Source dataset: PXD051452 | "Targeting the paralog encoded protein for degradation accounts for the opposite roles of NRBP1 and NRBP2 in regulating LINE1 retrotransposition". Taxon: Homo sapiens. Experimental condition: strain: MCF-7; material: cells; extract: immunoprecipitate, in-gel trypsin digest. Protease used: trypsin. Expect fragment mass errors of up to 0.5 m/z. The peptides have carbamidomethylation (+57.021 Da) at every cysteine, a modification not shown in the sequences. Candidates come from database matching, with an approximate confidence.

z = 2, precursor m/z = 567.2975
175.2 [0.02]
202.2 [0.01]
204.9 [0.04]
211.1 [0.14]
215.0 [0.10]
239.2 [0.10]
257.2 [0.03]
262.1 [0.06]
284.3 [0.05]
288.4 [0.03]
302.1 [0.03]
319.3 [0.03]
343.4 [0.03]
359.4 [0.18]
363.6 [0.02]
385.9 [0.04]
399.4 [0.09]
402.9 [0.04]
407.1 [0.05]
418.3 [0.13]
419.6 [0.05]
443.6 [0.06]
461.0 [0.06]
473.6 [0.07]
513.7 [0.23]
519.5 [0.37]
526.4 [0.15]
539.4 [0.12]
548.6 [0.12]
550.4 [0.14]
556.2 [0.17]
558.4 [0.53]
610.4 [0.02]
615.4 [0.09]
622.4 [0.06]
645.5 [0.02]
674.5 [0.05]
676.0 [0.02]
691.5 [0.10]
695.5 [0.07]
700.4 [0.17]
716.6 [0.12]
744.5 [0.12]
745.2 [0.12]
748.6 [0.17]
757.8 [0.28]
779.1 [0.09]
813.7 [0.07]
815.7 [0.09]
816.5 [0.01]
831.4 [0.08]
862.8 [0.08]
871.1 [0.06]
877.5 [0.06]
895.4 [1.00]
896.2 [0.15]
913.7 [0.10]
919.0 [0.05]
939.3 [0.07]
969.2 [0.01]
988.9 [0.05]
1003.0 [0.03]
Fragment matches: 418.3 (y4), 519.5 (y5), 748.6 (y7), 895.4 (y8), 239.2 (b2), 615.4 (b5), 716.6 (b6), 877.5 (y8-H2O), 211.1 (a2), 558.4 (p-H2O(2+))
Candidates: {"[+26.0157]-IVM[+15.9949]TQTPSSK": "likely, 70%"}
Neutral mass: 1132.580 Da